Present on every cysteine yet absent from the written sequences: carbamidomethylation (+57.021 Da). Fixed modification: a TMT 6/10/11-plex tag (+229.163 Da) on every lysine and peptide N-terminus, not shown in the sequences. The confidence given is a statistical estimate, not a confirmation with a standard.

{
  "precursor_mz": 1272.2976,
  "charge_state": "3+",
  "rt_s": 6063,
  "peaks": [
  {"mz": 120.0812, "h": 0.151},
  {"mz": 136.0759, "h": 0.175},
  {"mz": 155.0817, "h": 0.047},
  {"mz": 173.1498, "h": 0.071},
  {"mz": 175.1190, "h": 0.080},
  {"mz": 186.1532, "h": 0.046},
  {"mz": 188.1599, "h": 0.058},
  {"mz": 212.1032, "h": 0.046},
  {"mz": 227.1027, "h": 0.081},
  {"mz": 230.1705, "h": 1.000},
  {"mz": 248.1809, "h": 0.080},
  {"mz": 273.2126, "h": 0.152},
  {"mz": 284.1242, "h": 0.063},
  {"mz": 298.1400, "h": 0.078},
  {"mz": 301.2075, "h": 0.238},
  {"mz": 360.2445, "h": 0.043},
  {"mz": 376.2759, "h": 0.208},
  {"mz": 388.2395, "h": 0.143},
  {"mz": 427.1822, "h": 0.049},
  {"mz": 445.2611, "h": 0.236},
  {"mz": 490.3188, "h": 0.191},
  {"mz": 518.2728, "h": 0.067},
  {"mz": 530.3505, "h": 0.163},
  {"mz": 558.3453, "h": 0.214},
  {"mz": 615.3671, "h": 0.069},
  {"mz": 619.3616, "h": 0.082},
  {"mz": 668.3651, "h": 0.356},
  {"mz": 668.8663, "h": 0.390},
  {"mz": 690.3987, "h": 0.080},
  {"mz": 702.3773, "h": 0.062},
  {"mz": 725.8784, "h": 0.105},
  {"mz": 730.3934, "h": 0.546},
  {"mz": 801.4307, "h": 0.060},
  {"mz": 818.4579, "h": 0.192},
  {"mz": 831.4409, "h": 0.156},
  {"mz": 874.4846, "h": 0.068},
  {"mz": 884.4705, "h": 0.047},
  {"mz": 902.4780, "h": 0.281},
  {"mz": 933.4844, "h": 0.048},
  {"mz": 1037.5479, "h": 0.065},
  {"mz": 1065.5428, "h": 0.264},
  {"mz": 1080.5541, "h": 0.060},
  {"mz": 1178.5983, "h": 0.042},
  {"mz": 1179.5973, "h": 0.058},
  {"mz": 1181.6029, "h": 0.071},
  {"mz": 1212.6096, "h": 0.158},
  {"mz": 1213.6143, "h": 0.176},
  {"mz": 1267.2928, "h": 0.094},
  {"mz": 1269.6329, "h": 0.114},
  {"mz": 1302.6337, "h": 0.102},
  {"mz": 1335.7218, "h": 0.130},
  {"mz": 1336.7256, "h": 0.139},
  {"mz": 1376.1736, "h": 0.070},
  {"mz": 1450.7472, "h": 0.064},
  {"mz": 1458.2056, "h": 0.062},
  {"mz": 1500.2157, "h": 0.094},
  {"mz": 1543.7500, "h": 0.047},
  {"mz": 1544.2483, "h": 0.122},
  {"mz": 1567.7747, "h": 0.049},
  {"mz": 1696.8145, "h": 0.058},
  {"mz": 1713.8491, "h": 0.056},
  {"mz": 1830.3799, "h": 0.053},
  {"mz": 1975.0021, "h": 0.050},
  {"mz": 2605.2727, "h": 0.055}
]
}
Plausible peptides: {"ASGIGDTAYFGPEAEFFIFDDVRFDQAENK": 0.99}
Mods: only the fixed ones
Molecular formula: C169[13C]8H254N38[15N]2O54
Intensity explained: 82%
Backbone bonds with an ion: 20 of 29
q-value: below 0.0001
Observed mass: 3813.871 Da
Residues whose order the peaks leave open: P12-D20, V22-R23
Labelled peaks: 376.2759 = y1; 490.3188 = y2; 619.3616 = y3; 690.3987 = y4; 818.4579 = y5; 933.4844 = y6; 1080.5541 = y7; 1335.7218 = y9; 668.3651 = y9(2+); 1450.7472 = y10; 725.8784 = y10(2+); 301.2075 = b1; 388.2395 = b2; 445.2611 = b3; 558.3453 = b4; 615.3671 = b5; 730.3934 = b6; 831.4409 = b7; 902.4780 = b8; 1065.5428 = b9; 1212.6096 = b10; 1269.6329 = b11; 801.4307 = y5-17; 884.4705 = b8-18; 273.2126 = a1; 360.2445 = a2; 530.3505 = a4; 874.4846 = a8; 1037.5479 = a9; 155.0817 = internal-GP; 227.1027 = internal-PE; 284.1242 = internal-GPE; 298.1400 = internal-PEA; 427.1822 = internal-PEAE; 518.2728 = internal-DVRF; 120.0812 = immonium F; 136.0759 = immonium Y; 230.1705 = tag ion; 668.8663 = y9(2+) M+1; 1213.6143 = b10 M+1; 1336.7256 = y9 M+1

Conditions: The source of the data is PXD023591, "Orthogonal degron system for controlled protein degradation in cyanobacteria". Sample organism: Synechococcus elongatus PCC 7942 = FACHB-805. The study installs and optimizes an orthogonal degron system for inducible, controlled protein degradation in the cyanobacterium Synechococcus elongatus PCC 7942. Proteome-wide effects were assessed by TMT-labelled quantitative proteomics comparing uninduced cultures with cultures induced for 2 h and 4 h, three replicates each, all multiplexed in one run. The sample: strain: PCC 7942; method: TMT labelling, nanoLC-MS/MS Q Exactive HF-X, HCD DDA; mixed conditions: uninduced, 2 h induced, 4 h induced degron system (3 replicates each). Enzyme: trypsin.